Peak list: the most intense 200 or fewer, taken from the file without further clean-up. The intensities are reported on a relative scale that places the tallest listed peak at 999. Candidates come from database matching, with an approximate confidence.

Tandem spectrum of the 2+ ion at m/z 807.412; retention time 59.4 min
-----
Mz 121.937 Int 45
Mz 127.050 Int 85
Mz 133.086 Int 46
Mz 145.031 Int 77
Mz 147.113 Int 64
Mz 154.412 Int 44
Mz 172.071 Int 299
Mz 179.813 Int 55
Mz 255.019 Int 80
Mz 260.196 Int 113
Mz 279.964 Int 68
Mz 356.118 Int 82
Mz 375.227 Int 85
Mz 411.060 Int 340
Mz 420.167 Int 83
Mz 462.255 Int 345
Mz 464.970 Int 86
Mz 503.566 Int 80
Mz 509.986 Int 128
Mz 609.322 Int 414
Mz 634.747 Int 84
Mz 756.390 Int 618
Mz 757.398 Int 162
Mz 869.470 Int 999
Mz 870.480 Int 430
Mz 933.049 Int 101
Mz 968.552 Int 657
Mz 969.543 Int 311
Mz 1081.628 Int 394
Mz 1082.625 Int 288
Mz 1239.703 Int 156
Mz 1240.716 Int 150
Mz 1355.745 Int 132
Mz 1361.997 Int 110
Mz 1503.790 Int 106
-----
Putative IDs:
1. GNSDGTLVLFFSDLK as its M+1 isotope | probable, 90%
Monoisotopic mass: 1611.8144 Da | Share of listed intensity explained: 72% | Bonds covered: 11 of 14 | Protein match: 2'-5'-oligoadenylate synthase 2 (OAS2, P29728) | Protein's organism: Homo sapiens | Measured neutral mass: 1612.809 Da (M+1 peak)
Peaks accounted for:
147.113: y(1)
172.071: b(2)
260.196: y(2)
356.118: b(4)-H2O
375.227: y(3)
462.255: y(4)
609.322: y(5)
756.390: y(6)
757.398: y(6) iso1
869.470: y(7)
870.480: y(7) iso1
968.552: y(8)
1081.628: y(9)
1082.625: y(9) iso1
1239.703: y(11)
1240.716: y(11) iso1

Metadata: The sample derives from Homo sapiens. Digested with trypsin. Fragmentation method: HCD.